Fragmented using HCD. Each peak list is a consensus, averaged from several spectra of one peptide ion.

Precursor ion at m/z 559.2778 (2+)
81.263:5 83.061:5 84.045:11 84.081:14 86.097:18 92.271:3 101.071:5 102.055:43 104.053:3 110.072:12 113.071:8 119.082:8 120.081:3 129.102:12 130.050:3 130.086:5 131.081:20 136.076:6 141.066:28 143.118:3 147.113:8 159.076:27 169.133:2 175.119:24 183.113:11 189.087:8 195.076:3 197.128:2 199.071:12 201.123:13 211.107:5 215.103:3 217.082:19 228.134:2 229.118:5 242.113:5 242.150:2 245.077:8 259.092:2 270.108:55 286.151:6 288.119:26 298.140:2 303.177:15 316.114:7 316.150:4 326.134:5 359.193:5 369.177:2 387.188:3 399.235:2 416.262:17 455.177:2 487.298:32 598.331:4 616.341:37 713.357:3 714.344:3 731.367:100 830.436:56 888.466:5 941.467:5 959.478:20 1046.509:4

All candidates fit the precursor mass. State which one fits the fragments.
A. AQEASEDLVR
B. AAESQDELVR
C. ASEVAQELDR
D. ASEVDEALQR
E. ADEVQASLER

Best fit: D

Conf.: almost certain, 99%
What each peak is:
84.045  imm(E-H2O)
86.097  imm(L/I)
101.071  imm(Q)
102.055  imm(E)
131.081  a2
141.066  b2-H2O
159.076  b2
175.119  y1
189.087  int(SE-CO)
199.071  int(SE-H2O)
201.123  int(EV-CO)
211.107  int(EV-H2O)
215.103  int(VD)
217.082  int(SE)
229.118  int(EV)
242.150  int(LQ)
245.077  int(DE)
270.108  b3-H2O
286.151  y2-NH3
288.119  b3
298.140  int(SEV-H2O)
303.177  y2
316.114  int(DEA)
316.150  int(SEV)
359.193  a4
369.177  b4-H2O
387.188  b4
399.235  y3-NH3
416.262  y3
487.298  y4
598.331  y5-H2O
616.341  y5
713.357  y6-H2O
714.344  y6-NH3
731.367  y6
830.436  y7
941.467  y8-H2O
959.478  y8
1046.509  y9